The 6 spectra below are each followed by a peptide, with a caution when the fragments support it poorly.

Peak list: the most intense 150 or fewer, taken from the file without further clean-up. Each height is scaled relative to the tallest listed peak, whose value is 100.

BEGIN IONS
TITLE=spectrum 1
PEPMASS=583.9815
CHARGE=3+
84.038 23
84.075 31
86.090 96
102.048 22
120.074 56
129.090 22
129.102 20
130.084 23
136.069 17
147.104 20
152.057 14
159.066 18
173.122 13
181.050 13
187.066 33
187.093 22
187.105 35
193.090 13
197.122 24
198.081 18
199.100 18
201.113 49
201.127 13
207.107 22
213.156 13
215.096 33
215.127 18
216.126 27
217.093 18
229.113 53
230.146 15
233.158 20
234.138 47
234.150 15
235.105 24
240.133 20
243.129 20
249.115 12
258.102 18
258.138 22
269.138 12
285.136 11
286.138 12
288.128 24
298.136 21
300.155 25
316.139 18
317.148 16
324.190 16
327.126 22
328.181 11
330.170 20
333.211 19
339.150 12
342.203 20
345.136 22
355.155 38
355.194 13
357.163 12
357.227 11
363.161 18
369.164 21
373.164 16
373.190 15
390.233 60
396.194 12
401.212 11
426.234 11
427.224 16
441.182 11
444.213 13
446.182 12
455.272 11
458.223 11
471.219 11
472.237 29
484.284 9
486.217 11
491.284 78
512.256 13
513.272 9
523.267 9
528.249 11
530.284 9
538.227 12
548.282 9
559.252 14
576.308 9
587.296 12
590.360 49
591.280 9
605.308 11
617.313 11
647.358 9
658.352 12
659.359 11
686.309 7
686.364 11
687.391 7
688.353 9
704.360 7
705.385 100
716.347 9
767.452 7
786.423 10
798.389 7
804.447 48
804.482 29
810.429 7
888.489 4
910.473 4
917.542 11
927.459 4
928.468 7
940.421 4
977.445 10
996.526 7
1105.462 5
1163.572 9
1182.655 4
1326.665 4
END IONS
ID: VEIFSAGEIVDVTGVSK, 99%
Annotation: 129.102 = y1-18; 130.084 = y1-17; 187.105 = y4-17^2+; 201.127 = a2; 234.150 = y2; 300.155 = int GEI; 324.190 = b3-18; 333.211 = y3; 342.203 = b3; 390.233 = y4; 491.284 = y5; 576.308 = b5; 590.360 = y6; 686.364 = b7-18; 688.353 = y7-17; 704.360 = b7; 705.385 = y7; 786.423 = y8-18; 804.447 = y8; 917.542 = y9; 928.468 = b9-18

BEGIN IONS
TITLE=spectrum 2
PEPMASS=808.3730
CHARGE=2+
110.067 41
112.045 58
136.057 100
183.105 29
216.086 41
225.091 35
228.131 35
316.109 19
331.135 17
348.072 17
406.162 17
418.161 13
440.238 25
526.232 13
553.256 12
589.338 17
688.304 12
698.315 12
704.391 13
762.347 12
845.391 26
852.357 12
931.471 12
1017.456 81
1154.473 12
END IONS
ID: LNFSHGDFEEHGAR, 90%
Annotation: 228.131 = b2; 406.162 = int FEE; 440.238 = y4; 698.315 = y6; 845.391 = y7; 1017.456 = y9

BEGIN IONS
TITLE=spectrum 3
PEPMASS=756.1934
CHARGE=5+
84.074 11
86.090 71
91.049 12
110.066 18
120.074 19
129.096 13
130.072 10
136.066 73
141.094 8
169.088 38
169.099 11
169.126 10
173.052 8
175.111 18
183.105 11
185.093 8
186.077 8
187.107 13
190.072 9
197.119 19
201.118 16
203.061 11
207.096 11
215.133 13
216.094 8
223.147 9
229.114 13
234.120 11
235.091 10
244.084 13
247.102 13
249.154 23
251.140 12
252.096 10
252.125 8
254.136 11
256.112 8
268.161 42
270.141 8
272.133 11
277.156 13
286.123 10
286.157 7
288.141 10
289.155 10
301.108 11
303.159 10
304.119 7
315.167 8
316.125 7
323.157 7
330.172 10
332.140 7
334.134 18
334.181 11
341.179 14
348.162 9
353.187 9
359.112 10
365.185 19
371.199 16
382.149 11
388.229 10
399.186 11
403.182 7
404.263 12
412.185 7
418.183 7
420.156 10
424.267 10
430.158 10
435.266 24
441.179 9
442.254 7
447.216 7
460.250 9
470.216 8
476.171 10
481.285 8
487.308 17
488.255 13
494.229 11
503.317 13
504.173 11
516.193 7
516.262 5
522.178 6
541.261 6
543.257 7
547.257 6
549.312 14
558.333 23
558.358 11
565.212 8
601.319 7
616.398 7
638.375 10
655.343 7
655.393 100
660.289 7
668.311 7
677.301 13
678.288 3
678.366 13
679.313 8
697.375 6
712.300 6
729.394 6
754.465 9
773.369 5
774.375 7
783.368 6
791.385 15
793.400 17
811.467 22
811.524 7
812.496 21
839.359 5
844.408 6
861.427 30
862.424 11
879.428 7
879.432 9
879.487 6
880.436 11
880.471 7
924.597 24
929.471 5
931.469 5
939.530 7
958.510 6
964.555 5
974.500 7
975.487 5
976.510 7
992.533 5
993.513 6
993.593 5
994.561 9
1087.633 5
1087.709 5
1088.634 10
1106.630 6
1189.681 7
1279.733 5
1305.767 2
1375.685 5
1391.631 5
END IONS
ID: AILHNENSILTVSTYLDGQYGADDVYIGVPAVVNR, 90%
Annotation: 272.133 = y2-17; 315.167 = int NSI; 371.199 = y3-17; 388.229 = y3; 435.266 = b4; 487.308 = y4; 488.255 = b9-17^2+; 549.312 = b5; 558.333 = y5; 655.393 = y6; 678.366 = b6; 754.465 = y7; 774.375 = b7-18; 811.467 = y8; 861.427 = b8-18; 862.424 = b8-18 13C; 879.432 = b8; 974.500 = b9-18; 975.487 = b9-17; 992.533 = b9; 1087.633 = y10

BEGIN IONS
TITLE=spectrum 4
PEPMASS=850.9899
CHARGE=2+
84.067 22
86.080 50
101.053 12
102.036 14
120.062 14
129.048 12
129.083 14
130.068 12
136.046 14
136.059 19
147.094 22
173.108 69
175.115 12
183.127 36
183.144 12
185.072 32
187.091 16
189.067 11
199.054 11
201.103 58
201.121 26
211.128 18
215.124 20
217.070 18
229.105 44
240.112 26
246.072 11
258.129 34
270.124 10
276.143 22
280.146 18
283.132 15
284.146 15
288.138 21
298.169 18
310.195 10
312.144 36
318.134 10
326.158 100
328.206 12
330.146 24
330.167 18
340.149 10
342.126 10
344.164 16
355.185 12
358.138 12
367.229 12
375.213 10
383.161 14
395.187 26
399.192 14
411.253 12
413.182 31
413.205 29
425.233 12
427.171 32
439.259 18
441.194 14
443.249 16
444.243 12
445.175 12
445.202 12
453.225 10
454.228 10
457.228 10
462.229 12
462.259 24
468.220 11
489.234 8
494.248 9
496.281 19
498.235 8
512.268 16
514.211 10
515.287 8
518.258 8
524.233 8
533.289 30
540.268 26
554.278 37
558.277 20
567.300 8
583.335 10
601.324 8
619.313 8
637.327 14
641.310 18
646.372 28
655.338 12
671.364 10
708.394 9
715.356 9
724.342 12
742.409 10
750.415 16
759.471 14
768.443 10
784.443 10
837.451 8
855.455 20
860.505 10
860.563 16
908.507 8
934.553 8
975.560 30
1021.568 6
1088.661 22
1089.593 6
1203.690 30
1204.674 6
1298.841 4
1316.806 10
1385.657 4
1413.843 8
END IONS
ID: TVSPLDIDTIIASVEK, 90%
Annotation: 201.121 = b2; 444.243 = y4-18; 462.259 = y4; 515.287 = y5-18; 533.289 = y5; 646.372 = y6; 708.394 = b7-18; 742.409 = y14-17^2+; 759.471 = y7; 860.505 = y8

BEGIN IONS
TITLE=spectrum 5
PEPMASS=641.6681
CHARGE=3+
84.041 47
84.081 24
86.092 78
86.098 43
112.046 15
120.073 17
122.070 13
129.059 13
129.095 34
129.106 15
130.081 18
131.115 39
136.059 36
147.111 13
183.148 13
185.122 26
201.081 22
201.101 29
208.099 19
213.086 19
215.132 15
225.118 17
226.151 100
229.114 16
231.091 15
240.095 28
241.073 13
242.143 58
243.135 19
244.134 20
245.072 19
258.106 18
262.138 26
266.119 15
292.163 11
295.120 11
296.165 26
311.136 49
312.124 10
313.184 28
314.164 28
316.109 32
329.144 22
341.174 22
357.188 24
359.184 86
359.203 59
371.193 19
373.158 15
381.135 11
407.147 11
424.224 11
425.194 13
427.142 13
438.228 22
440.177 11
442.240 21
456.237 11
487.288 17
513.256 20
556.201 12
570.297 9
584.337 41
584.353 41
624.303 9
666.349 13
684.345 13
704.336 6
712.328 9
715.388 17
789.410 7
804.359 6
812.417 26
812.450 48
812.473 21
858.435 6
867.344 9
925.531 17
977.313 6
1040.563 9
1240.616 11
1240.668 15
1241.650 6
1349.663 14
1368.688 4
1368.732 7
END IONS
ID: LQALEQAEDLPMPKPDK, 90%
Annotation: 84.081 = imm. K-17; 86.098 = imm. L/I; 147.111 = y1; 262.138 = y2; 296.165 = b3-17; 313.184 = b3; 487.288 = y4; 584.337 = y5; 666.349 = b6-17; 715.388 = y6; 812.417 = y7; 925.531 = y8; 1040.563 = y9; 1240.616 = y11; 1368.688 = y12

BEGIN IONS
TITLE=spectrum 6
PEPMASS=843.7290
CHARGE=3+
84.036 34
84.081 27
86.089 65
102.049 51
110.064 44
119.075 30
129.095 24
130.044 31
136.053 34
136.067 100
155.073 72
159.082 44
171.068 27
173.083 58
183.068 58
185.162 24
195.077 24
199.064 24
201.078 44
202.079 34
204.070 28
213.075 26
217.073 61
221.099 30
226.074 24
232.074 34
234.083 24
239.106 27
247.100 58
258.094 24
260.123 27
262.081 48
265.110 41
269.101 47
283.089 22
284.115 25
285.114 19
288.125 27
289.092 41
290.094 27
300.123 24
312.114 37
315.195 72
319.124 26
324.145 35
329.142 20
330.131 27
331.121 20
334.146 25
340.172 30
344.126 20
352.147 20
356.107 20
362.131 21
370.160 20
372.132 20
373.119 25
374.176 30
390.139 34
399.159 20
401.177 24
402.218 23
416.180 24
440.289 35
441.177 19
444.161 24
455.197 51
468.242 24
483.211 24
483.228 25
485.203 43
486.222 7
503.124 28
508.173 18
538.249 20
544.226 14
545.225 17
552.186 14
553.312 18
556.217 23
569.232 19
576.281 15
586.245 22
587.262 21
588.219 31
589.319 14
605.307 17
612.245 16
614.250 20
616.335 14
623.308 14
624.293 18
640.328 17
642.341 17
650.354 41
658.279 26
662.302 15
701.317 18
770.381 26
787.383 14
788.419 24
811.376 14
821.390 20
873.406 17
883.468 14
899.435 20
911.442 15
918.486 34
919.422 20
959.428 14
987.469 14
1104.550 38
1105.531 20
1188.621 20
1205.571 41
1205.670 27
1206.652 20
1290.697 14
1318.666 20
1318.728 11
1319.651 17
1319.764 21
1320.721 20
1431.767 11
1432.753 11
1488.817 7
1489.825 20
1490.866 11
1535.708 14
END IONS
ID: EAEYSETC(+57.02)AGIITWMHTFSPAK, 60%
Annotation: 84.081 = imm. K-17; 330.131 = b3; 650.354 = y6; 770.381 = y7-17; 1318.666 = y11

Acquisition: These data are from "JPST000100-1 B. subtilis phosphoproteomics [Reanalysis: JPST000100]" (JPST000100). The sample under study is from Bacillus subtilis. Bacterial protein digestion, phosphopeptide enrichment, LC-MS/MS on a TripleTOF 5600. Digested with trypsin. Note that the instrument was TripleTOF 5600.